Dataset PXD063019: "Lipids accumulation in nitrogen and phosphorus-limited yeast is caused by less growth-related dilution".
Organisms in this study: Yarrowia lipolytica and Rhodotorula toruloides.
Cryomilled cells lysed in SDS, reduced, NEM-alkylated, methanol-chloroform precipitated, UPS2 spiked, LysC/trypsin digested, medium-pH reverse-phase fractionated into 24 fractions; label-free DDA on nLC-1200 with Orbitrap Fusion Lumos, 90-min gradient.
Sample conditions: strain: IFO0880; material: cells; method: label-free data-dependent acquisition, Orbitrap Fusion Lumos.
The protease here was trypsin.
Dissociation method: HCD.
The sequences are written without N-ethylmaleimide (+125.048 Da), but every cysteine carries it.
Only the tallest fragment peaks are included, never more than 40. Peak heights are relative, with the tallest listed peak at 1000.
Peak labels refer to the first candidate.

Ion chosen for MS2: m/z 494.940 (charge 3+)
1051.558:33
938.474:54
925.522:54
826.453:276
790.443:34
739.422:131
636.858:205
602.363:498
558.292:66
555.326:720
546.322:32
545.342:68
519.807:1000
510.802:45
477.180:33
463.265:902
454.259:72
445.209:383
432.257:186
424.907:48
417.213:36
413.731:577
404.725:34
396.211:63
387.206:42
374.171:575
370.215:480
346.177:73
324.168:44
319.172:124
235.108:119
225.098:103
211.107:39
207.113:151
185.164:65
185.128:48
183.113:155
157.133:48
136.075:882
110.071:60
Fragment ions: [(319.172, "y3 +SGR"), (432.257, "y4 +L"), (545.342, "y5 +L"), (602.363, "y6 +G"), (739.422, "y7 +H"), (370.215, "y7^2+"), (826.453, "y8 +S"), (413.731, "y8^2+"), (925.522, "y9 +V"), (463.265, "y9^2+"), (519.807, "y10^2+ +L"), (555.326, "y11^2+ +A"), (636.858, "y12^2+ +Y"), (424.907, "y12^3+"), (211.107, "b2 +[Glu->pyro-Glu]-EV"), (374.171, "b3 +Y"), (445.209, "b4 +A"), (558.292, "b5 +L"), (938.474, "b9"), (1051.558, "b10 +L"), (404.725, "y8-H2O^2+"), (454.259, "y9-H2O^2+"), (510.802, "y10-H2O^2+"), (546.322, "y11-H2O^2+"), (183.113, "a2"), (346.177, "a3"), (417.213, "a4"), (157.133, "int. AL-CO"), (185.128, "int. AL"), (207.113, "int. YA-CO"), (225.098, "int. SH"), (235.108, "int. YA"), (324.168, "int. VSH"), (110.071, "Imm-H"), (136.075, "Imm-Y")]
Proposed peptide: [Glu->pyro-Glu]-EVYALVSHGLLSGR
How sure: 75%
Other possibilities: nothing close
Neutral mass: 1481.798 Da